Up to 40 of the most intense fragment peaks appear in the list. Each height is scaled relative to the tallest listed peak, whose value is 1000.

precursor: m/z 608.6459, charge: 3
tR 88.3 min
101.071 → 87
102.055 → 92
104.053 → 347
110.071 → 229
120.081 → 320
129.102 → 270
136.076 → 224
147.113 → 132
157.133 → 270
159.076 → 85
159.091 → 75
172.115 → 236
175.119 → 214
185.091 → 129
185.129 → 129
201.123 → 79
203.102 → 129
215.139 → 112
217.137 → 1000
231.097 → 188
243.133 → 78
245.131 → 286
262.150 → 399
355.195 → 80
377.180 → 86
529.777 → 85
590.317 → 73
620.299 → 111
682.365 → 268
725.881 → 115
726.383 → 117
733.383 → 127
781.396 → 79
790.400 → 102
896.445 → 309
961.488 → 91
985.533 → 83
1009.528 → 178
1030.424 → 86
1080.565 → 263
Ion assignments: y1 +R = 175.119, y2 +S = 262.150, y3 +D = 377.180, y5 +KD = 620.299, y6 +I = 733.383, y7 +Y = 896.445, y8 +I = 1009.528, y9 +A = 1080.565, y10^2+ +V = 590.317, y12^2+ +PS = 682.365, y13^2+ +S = 725.881, y14^2+ +E = 790.400, b2 +ML = 245.131, y14-H2O^2+ = 781.396, a2 = 217.137, int AI-CO = 157.133, int SP = 185.091, int AI = 185.129, int LE-CO = 215.139, int LE = 243.133, int PSVA = 355.195, Imm-E = 102.055, Imm-M = 104.053, Imm-Y = 136.076, y13^2+ isotope = 726.383
Best match: MLESPSVAIYIKDDSR (confidence 99%)
PTMs: none | Molecular formula: C79H130N20O27S | Calculated mass: 1822.9135 Da | Precursor error: +1.3 ppm | Bond coverage: 12 of 15 | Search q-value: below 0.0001 | Stretches of unproven order: M1-L2, P5-S6, K12-D13

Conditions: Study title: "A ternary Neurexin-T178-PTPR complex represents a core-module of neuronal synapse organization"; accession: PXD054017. Species in the dataset: Mus musculus and Rattus norvegicus. The sample: material: brain membrane fraction; treatment: none (input membranes); method: Q Exactive HF-X, HCD top25. The protease used was trypsin. The method of fragmentation was HCD.